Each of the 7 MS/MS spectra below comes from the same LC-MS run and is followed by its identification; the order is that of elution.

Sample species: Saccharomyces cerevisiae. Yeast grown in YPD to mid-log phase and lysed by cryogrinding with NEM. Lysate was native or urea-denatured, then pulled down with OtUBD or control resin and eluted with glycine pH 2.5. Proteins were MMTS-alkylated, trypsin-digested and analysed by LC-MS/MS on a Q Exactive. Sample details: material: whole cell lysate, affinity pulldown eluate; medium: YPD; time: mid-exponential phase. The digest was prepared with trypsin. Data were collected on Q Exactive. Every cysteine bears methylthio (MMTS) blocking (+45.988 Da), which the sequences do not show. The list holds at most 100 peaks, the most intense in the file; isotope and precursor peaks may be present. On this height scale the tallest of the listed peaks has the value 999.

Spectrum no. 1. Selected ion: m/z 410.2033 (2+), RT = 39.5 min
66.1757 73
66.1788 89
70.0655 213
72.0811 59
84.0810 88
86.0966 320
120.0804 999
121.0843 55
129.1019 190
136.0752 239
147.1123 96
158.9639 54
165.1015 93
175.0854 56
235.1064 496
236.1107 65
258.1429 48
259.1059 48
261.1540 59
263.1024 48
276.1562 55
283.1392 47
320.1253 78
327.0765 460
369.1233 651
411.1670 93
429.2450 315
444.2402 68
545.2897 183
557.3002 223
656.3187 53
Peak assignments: F immonium = 120.0804; a2 = 235.1064; y4 = 429.2450; y6 = 557.3002; P immonium = 70.0655; y1-H2O = 129.1019; y1 = 147.1123; K-NH3 immonium = 84.0810; b3 = 320.1253; a2 isotope = 236.1107; y2 = 261.1540; F immonium isotope = 121.0843; b2 = 263.1024; PAN internal = 283.1392
Assignment: DFGAPANK (secure)
Modified residues: none
Elemental formula: C36H54N10O12
Monoisotopic mass: 818.3923 Da
Source protein: Small nuclear ribonucleoprotein Sm D1 (SMD1, Q02260)
Protein's organism: Saccharomyces cerevisiae

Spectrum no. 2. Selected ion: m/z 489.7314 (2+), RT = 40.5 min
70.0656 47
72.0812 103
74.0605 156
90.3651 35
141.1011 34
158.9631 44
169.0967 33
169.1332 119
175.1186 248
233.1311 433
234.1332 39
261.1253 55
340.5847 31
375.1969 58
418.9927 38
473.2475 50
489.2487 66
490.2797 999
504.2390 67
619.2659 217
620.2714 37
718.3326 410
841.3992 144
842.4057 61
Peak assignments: a2 = 233.1311; y6 = 718.3326; y1 = 175.1186; y5 = 619.2659; V immonium = 72.0812; y4 = 504.2390; y3 = 375.1969; b2 = 261.1253; a2 isotope = 234.1332; y5 isotope = 620.2714
Assignment: M(+15.99)IVDEAER (secure)
Modified residues: oxidation on M1
Elemental formula: C39H67N11O16S
Monoisotopic mass: 977.4488 Da
Source protein: T-complex protein 1 subunit epsilon (CCT5, P40413)
Protein's organism: Saccharomyces cerevisiae

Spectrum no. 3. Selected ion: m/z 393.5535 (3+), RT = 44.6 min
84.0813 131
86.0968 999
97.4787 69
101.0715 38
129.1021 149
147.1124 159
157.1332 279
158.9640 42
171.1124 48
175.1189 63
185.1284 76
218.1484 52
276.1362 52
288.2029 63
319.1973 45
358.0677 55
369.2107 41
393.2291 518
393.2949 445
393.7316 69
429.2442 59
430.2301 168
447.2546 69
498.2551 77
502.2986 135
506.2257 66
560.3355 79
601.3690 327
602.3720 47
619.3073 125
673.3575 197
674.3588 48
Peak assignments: L/I immonium = 86.0968; y4-NH3 = 430.2301; y1 = 147.1124; y1-H2O = 129.1021; K-NH3 immonium = 84.0813; b5 = 619.3073; y5 = 560.3355; y4 = 447.2546; b4 = 506.2257; y4-H2O = 429.2442; b2 = 276.1362; y2 = 218.1484; y3 = 319.1973; Q immonium = 101.0715
Assignment: M(+15.99)KETLIQTAK (secure)
Modified residues: oxidation on M1
Elemental formula: C50H91N13O17S
Monoisotopic mass: 1177.6377 Da
Source protein: Prefoldin subunit 2 (GIM4, P40005)
Protein's organism: Saccharomyces cerevisiae

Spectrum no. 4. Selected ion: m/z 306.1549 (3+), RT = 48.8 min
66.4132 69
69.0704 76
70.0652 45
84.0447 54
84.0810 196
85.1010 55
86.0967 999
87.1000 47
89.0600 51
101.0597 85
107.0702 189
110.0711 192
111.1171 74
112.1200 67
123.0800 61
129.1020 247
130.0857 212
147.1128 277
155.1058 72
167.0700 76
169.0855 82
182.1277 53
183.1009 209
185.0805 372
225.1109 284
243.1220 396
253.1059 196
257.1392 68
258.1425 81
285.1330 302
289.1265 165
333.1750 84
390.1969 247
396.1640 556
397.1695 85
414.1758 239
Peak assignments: L/I immonium = 86.0967; b3-H2O = 396.1640; b2 = 285.1330; y1 = 147.1128; y1-H2O = 129.1020; y4 = 390.1969; b3 = 414.1758; y1-NH3 = 130.0857; K-NH3 immonium = 84.0810; H immonium = 110.0711; b3-H2O isotope = 397.1695; y3 = 333.1750; y2-H2O = 258.1425; a2 = 257.1392; E-H2O immonium = 84.0447; L/I immonium isotope = 87.1000
Assignment: HFELGGEK (secure)
Modified residues: none
Elemental formula: C41H61N11O13
Monoisotopic mass: 915.4450 Da
Source protein: Large ribosomal subunit protein eL42A (RPL42A, P0CX27)
Protein's organism: Saccharomyces cerevisiae

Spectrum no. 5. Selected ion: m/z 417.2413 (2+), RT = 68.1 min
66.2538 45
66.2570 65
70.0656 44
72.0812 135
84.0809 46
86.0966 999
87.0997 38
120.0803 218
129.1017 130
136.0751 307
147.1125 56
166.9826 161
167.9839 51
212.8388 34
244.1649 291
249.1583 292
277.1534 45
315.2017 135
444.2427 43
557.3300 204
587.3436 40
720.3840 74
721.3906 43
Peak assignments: L/I immonium = 86.0966; Y immonium = 136.0751; a2 = 249.1583; y2 = 244.1649; y5 = 557.3300; y3 = 315.2017; y1-H2O = 129.1017; y6 = 720.3840; y1 = 147.1125; K-NH3 immonium = 84.0809; b2 = 277.1534; P immonium = 70.0656; y6 isotope = 721.3906; y4 = 444.2427; L/I immonium isotope = 87.0997
Assignment: IYIEAPK (secure)
Modified residues: none
Elemental formula: C40H64N8O11
Monoisotopic mass: 832.4695 Da
Source protein: Transcription elongation factor SPT5 (SPT5, P27692)
Protein's organism: Saccharomyces cerevisiae

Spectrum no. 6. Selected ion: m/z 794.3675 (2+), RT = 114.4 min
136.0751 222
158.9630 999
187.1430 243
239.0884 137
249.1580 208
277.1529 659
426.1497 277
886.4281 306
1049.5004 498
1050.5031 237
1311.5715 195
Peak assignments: b2 = 277.1529; y9 = 1049.5004; y8 = 886.4281; b3 = 426.1497; y9 isotope = 1050.5031; Y immonium = 136.0751; a2 = 249.1580; y11 = 1311.5715
Assignment: IYCIYGVNNPTER (probable)
Modified residues: only the fixed ones
Elemental formula: C69H106N18O21S2
Monoisotopic mass: 1586.7221 Da
Source protein: Phospholipid:diacylglycerol acyltransferase (LRO1, P40345)
Protein's organism: Saccharomyces cerevisiae

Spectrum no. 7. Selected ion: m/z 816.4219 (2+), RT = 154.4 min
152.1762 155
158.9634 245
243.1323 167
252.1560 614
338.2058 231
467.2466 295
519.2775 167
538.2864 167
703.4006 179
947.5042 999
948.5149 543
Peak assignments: y9 = 947.5042; y9 isotope = 948.5149; b4 = 467.2466; b3 = 338.2058; y7 = 703.4006; IE internal = 243.1323; b5 = 538.2864; y5 = 519.2775
Assignment: (-17.03)-QLIEAM(+15.99)PFAIVGSEK (probable)
Modified residues: cyclisation to pyroglutamate on the N-terminus and oxidation on M6
Elemental formula: C74H118N16O23S
Monoisotopic mass: 1630.8276 Da
Source protein: Cell division control protein 12 (CDC12, P32468)
Protein's organism: Saccharomyces cerevisiae